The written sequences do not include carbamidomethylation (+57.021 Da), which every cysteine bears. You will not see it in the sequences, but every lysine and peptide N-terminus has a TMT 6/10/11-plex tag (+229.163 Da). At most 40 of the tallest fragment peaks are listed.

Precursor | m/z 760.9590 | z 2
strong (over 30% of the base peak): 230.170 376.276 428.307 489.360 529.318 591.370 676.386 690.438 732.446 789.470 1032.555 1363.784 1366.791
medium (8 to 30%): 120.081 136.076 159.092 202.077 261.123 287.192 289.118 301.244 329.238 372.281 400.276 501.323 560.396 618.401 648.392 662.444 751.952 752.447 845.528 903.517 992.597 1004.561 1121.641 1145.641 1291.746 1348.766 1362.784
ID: GLEFINEIK (confidence 99%)
Formula: C65[13C]8H119N13[15N]2O19 | Precursor mass error: +1.2 ppm | Cleavages seen: 8 of 8 | Peptide ends: one end was not made by the enzyme | Residues whose order the peaks leave open: none
Annotation:
120.081,imm(F)
230.170,whole tag
287.192,b1
372.281,a2
376.276,y1
400.276,b2
489.360,y2
501.323,a3
529.318,b3
618.401,y3
648.392,a4
676.386,b4
732.446,y4
751.952,precursor-H2O++
752.447,precursor-NH3++
789.470,b5
845.528,y5
903.517,b6
992.597,y6
1004.561,a7
1032.555,b7
1121.641,y7
1145.641,b8

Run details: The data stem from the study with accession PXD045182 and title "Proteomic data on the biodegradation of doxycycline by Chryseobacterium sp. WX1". The sample originates from Chryseobacterium sp. P567. Recorded for this sample: strain: WX1; material: cells; time: 24 h; medium: doxycycline degradation medium. Enzymatic digestion was performed using trypsin. Precursors were fragmented using HCD; instrument: Orbitrap Exploris 480.